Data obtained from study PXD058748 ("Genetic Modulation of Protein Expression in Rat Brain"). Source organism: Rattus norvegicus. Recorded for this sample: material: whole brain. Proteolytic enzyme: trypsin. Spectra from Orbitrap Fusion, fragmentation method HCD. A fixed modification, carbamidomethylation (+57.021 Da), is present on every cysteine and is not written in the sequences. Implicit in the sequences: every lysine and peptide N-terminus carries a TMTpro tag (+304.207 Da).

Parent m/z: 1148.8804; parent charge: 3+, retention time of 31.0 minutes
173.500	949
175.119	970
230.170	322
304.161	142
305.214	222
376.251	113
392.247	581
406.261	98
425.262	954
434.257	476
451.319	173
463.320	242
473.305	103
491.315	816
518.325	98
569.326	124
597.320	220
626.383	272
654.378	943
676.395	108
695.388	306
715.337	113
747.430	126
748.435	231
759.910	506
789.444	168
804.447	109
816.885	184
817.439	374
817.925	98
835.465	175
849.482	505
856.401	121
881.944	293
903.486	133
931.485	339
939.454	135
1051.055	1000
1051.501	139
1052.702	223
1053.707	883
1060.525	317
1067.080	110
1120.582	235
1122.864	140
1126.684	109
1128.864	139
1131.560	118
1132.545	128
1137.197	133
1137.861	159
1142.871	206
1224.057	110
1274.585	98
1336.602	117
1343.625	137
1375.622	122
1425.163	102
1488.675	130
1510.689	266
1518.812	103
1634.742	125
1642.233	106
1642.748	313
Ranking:
#1 EYVNSTSEESHDEDEIRPVQQQDLHR	firm, 99%
Modified residues: only the fixed ones | Molecular formula: C137[13C]7H223N41[15N]2O55 | Calculated monoisotopic mass: 3443.6150 Da | Mass error: +1.3 ppm | Matched intensity: 32% | Cleavages seen: 12 of 25 | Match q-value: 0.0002 | Organism: Rattus norvegicus
What each peak is: 175.119 = y1+ | 305.214 = cleaved tag | 406.261 = a1+ | 425.262 = y3+ | 434.257 = b1+ | 569.326 = a2+ | 597.320 = b2+ | 695.388 = y11++ | 759.910 = y12++ | 881.944 = y14++ | 939.454 = y15++ | 1051.501 = y17++ | 1120.582 = y9+ | 1142.871 = p-H2O+++ | 1224.057 = y20++ | 1274.585 = y21++ | 1343.625 = b9+ | 1510.689 = b23++ | 1518.812 = y12+